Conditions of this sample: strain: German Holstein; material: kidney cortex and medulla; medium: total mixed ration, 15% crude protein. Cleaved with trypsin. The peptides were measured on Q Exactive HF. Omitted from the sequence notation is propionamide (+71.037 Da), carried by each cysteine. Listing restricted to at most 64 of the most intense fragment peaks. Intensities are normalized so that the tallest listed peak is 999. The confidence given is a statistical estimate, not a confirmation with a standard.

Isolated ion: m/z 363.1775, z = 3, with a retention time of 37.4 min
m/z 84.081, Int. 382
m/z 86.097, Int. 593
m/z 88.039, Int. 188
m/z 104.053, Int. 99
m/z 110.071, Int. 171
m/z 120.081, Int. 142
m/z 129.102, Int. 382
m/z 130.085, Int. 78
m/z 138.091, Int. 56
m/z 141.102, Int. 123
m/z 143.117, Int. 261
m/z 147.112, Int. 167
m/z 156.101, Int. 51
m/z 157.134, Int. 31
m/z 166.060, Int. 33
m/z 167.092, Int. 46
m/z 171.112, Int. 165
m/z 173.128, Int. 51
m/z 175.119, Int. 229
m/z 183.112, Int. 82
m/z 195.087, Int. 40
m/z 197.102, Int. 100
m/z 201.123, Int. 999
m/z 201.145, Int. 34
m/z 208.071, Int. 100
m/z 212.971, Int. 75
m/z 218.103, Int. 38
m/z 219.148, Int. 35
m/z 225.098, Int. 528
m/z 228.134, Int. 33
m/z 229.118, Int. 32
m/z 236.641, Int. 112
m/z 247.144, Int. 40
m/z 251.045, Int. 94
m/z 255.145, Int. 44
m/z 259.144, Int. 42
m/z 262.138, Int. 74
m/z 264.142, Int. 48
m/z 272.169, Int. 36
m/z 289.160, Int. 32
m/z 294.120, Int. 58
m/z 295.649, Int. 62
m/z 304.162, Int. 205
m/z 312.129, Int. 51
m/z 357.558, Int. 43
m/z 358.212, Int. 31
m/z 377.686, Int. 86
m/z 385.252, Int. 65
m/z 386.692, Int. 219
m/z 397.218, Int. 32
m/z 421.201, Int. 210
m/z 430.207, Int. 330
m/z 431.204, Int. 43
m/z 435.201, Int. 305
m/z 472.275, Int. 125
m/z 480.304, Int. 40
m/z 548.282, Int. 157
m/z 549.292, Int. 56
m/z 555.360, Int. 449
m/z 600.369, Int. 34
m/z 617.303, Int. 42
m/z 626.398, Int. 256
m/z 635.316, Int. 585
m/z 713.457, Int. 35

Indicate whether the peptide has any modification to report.
None to report.

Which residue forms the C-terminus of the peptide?
Arginine, R.

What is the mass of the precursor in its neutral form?
It is 1086.511 Da, since (m/z − 1.00728) × 3 gives that value.

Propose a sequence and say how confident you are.
DLSHSIMER
Assignment confidence: confident, 99%

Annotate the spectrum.
201.123 a2, 86.097 immonium L/I, 635.316 y5, 225.098 int. SH, 430.207 y7^2+, 435.201 y3, 175.119 y1, 386.692 y6^2+, 421.201 y7-H2O^2+, 304.162 y2, 88.039 a1, 110.071 immonium H, 548.282 y4, 197.102 int. SH-CO, 104.053 immonium M, 377.686 y6-H2O^2+, 294.120 int. SHS-H2O, 312.129 int. SHS, 617.303 y5-H2O, 218.103 y3^2+, 229.118 b2